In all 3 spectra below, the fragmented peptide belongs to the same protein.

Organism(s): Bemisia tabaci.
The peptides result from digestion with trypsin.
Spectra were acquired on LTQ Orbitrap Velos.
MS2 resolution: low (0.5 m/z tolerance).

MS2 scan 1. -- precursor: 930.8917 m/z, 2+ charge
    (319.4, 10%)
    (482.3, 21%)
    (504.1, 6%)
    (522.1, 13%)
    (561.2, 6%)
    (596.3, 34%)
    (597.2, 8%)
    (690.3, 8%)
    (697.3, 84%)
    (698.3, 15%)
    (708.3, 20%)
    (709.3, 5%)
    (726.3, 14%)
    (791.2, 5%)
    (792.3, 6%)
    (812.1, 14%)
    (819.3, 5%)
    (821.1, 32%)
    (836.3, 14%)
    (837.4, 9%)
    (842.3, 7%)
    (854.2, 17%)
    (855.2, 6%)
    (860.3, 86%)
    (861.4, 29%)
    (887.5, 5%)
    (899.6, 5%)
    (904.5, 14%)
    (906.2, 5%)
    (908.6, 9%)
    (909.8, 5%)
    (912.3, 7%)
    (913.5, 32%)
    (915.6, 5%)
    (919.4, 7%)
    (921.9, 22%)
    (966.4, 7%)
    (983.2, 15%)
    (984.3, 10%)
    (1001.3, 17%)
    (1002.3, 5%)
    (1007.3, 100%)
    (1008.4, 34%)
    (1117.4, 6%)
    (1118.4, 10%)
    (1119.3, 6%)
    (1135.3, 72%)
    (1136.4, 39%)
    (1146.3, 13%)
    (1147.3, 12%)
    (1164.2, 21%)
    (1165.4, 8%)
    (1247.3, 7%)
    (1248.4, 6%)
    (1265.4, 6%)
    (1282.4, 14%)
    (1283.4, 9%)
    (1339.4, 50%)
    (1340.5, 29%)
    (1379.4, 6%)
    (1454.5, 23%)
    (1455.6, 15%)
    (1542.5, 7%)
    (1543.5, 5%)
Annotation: {"482.3": "y4", "596.3": "y5 +N", "697.3": "y6 +T", "860.3": "y7 +Y", "1007.3": "y8 +F", "1135.3": "y9 +Q", "1282.4": "y10 +F", "1339.4": "y11 +G", "1454.5": "y12 +D", "792.3": "y13²⁺ +E", "821.1": "y14²⁺ +G", "522.1": "b5", "726.3": "b7 +GF", "854.2": "b8 +Q", "1001.3": "b9 +F", "1164.2": "b10 +Y", "1379.4": "b12 +TN", "1542.5": "b13 +Y", "842.3": "y7-H2O", "1117.4": "y9-H2O", "1118.4": "y9-NH3", "561.2": "b6-H2O", "708.3": "b7-H2O", "836.3": "b8-H2O", "983.2": "b9-H2O", "1146.3": "b10-H2O", "1247.3": "b11-H2O", "921.9": "parent-H2O²⁺", "597.2": "y5 isotope", "698.3": "y6 isotope", "709.3": "b7-H2O isotope", "837.4": "b8-H2O isotope", "855.2": "b8 isotope", "861.4": "y7 isotope", "1002.3": "b9 isotope", "1008.4": "y8 isotope", "1119.3": "y9-NH3 isotope", "1136.4": "y9 isotope", "1165.4": "b10 isotope", "1283.4": "y10 isotope", "1340.5": "y11 isotope", "1455.6": "y12 isotope", "1543.5": "b13 isotope"}
Interpretation: GYGEDGFQFYTNYGSR
Match confidence: confident, 99%
Also possible: none in contention

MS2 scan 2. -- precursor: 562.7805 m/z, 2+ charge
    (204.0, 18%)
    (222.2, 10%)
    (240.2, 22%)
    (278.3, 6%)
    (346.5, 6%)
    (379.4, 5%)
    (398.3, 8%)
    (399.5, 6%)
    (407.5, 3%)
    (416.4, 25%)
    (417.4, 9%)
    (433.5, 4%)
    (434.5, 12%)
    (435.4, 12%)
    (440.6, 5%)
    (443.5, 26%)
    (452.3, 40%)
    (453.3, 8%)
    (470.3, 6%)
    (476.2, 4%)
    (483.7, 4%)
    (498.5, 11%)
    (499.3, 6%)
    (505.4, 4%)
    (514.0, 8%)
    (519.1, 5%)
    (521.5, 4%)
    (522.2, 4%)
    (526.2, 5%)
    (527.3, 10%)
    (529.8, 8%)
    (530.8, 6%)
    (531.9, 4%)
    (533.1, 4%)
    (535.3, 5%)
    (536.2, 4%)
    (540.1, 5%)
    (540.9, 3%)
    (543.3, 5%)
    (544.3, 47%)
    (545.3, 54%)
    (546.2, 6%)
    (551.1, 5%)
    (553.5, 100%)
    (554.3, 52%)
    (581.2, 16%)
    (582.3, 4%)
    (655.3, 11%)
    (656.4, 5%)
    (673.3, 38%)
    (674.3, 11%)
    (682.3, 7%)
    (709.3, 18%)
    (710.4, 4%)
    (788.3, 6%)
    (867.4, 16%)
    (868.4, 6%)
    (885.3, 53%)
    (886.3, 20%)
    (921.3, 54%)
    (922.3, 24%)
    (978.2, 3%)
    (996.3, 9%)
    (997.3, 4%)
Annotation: {"204.0": "y2 +GK", "416.4": "y4 +PD", "544.3": "y5 +K", "673.3": "y6 +E", "885.3": "y8 +PD", "443.5": "y8²⁺", "240.2": "b2 +(-17.03)-QK", "452.3": "b4 +PD", "581.2": "b5 +E", "709.3": "b6 +K", "921.3": "b8 +PD", "398.3": "y4-H2O", "526.2": "y5-H2O", "527.3": "y5-NH3", "655.3": "y6-H2O", "867.4": "y8-H2O", "222.2": "b2-H2O", "553.5": "parent-H2O²⁺", "417.4": "y4 isotope", "453.3": "b4 isotope", "582.3": "b5 isotope", "674.3": "y6 isotope", "710.4": "b6 isotope", "886.3": "y8 isotope", "922.3": "b8 isotope"}
Interpretation: (-17.03)-QKPDEKPDGK
Match confidence: confident, 99%
Also possible: none in contention

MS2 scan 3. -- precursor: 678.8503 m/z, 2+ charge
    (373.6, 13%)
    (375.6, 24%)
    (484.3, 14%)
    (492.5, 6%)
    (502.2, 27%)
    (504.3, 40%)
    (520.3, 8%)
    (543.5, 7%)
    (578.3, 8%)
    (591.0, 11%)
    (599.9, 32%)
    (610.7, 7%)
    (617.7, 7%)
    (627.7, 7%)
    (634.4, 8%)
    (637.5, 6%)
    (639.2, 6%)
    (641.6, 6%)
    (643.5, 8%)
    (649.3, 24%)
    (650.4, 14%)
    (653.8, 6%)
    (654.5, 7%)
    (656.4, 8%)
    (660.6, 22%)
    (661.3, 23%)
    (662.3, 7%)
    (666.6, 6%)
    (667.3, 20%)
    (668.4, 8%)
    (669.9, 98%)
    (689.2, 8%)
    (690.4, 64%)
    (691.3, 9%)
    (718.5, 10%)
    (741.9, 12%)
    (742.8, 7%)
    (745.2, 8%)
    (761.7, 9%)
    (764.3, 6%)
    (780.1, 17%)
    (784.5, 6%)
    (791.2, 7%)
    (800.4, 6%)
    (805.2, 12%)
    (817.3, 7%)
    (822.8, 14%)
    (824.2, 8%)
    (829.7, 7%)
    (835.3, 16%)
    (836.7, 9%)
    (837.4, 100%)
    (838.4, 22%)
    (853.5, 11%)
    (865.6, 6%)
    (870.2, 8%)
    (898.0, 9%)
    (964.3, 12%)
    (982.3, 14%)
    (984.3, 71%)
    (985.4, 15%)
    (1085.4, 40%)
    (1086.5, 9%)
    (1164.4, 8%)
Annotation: {"504.3": "y4", "690.4": "y5 +W", "837.4": "y6 +F", "984.3": "y7 +F", "1085.4": "y8 +T", "599.9": "y9²⁺ +L", "643.5": "y10²⁺ +S", "520.3": "b5", "667.3": "b6 +F", "853.5": "b7 +W", "982.3": "b8 +E", "502.2": "b5-H2O", "649.3": "b6-H2O", "835.3": "b7-H2O", "1164.4": "b10-H2O", "669.9": "parent-H2O²⁺", "668.4": "b6 isotope", "691.3": "y5 isotope", "838.4": "y6 isotope", "985.4": "y7 isotope", "1086.5": "y8 isotope"}
Interpretation: ASLTFFWESLR
Match confidence: confident, 99%
Also possible: none in contention

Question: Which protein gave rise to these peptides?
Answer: pyridoxal 5'-phosphate synthase (BEMITA_LOCUS8488, A0A9P0F2W8).

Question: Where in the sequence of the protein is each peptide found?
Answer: GYGEDGFQFYTNYGSR (105-120), ASLTFFWESLR (131-141), QKPDEKPDGK (241-250).

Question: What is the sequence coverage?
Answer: 14% coverage, from 37 of 266 residues.